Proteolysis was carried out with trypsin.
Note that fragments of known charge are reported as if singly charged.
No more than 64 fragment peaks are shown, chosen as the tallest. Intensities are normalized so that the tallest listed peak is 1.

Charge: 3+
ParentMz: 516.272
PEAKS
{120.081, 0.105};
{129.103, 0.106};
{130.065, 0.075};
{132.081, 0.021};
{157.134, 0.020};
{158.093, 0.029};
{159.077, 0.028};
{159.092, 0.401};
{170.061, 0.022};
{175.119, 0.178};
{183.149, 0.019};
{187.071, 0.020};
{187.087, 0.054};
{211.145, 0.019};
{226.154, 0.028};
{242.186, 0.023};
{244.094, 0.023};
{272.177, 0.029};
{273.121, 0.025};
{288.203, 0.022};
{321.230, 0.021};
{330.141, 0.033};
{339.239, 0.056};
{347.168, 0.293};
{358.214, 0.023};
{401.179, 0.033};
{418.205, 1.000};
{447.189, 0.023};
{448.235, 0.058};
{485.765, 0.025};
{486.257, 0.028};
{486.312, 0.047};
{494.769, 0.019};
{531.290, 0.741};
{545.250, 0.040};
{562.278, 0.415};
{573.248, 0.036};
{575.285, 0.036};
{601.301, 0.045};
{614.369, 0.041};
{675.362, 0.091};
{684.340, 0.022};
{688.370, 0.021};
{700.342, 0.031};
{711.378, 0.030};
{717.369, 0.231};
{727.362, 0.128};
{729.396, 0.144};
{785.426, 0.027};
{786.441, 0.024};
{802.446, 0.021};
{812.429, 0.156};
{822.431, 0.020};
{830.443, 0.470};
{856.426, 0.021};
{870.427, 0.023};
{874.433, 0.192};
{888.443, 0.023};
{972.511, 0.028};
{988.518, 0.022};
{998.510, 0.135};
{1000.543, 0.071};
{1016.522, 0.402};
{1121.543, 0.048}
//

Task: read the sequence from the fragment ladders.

The precursor's neutral mass is 1545.794 Da, given m/z 516.272 and charge 3+.

y ladder from the C-terminus, baseline water + proton = 19.018:
y1 175.119: +156.101 = R
y3 347.168: +172.049 = possibly D + G
y4 418.205: +71.037 = A
y5 531.290: +113.085 = L/I
y6 717.369: +186.079 = W
Intact peptide (MH+) less the final y ion: 829.43 = an unread stretch

b ions: N-terminus first, starting mass one proton (1.007):
b2 226.154: +225.147 = possibly K + P
b3 339.239: +113.085 = L/I
b4 486.312: +147.073 = F
b5 614.369: +128.057 = Q
b6 729.396: +115.027 = D
b7 830.443: +101.047 = T
b8 1016.522: +186.079 = W

Putting the steps together: <225.147>LFQDTWLA<172.049>R. This is not a full sequence. Any L could be I.

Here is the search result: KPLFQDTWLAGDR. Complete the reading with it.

KP accounts for the 225.147 gap (calc. 225.148).
GD accounts for the 172.049 gap (calc. 172.048).
The whole peptide comes to 1545.794 Da, against 1545.794 measured.

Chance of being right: 99%
Fragment annotation: 120.081: F immonium | 158.093: y_1-NH3 | 159.092: W immonium | 175.119: y_1 | 183.149: int. PL-CO | 211.145: int. PL | 226.154: b_2 | 244.094: int. QD | 273.121: y_2-NH3 | 321.230: b_3-H2O | 330.141: y_3-NH3 | 339.239: b_3 | 347.168: y_3 | 358.214: int. PLF | 401.179: y_4-NH3 | 418.205: y_4 | 486.312: b_4 | 531.290: y_5 | 601.301: int. PLFQD | 614.369: b_5 | 700.342: y_6-NH3 | 711.378: b_6-H2O | 717.369: y_6 | 729.396: b_6 | 802.446: a_7 | 812.429: b_7-H2O | 830.443: b_7 | 998.510: b_8-H2O | 1016.522: b_8